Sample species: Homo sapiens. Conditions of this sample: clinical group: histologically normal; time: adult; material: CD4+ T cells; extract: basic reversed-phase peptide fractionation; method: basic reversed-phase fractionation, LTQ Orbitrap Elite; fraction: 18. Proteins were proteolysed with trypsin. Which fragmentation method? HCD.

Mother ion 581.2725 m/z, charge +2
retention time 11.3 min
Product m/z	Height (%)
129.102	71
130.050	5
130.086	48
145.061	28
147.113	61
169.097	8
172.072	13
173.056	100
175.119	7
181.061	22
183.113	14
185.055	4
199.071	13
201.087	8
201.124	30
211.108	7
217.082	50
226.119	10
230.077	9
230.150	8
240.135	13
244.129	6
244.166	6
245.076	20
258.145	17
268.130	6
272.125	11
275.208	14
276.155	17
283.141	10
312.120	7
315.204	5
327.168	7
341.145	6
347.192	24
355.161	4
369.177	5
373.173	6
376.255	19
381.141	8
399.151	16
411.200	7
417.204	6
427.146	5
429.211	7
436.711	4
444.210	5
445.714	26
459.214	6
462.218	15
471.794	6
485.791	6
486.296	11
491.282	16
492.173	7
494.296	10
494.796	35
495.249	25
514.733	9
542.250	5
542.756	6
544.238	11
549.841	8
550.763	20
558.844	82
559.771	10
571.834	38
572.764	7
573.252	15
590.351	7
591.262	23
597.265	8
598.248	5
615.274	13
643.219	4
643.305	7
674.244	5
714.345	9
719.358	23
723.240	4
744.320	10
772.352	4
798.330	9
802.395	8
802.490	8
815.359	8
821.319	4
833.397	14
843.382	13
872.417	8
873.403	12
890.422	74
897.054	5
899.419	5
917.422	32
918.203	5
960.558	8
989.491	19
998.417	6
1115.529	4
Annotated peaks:
147.113 y1
276.155 y2
347.192 y3
462.218 y4
591.262 y5
719.358 y6
833.397 y7
417.204 y7(2+)
890.422 y8
445.714 y8(2+)
989.491 y9
495.249 y9(2+)
173.056 b1
272.125 b2
815.359 b7
129.102 y1-H2O
130.086 y1-NH3
258.145 y2-H2O
444.210 y4-H2O
573.252 y5-H2O
872.417 y8-H2O
873.403 y8-NH3
436.711 y8-H2O(2+)
798.330 b7-NH3
145.061 a1
244.129 a2
572.764 precursor-NH3(2+)
172.072 internal GN
201.087 internal AE
217.082 internal ED-CO
245.076 internal ED
355.161 internal KED-H2O
373.173 internal KED
429.211 internal GNKE
ID: [Carbamyl]-EVGNKEDAEK (99%)
Modifications: carbamylation on the N-terminus | Molecular formula: C46H76N14O21 | Precursor mass error: -0.4 ppm | Explained intensity: 52% | Source protein: BRCA1-A complex subunit RAP80 (UIMC1, Q96RL1) | Protein positions: 481-490 | Protein's organism: Homo sapiens | Observed mass: 1160.530 Da | Order taken from the database: none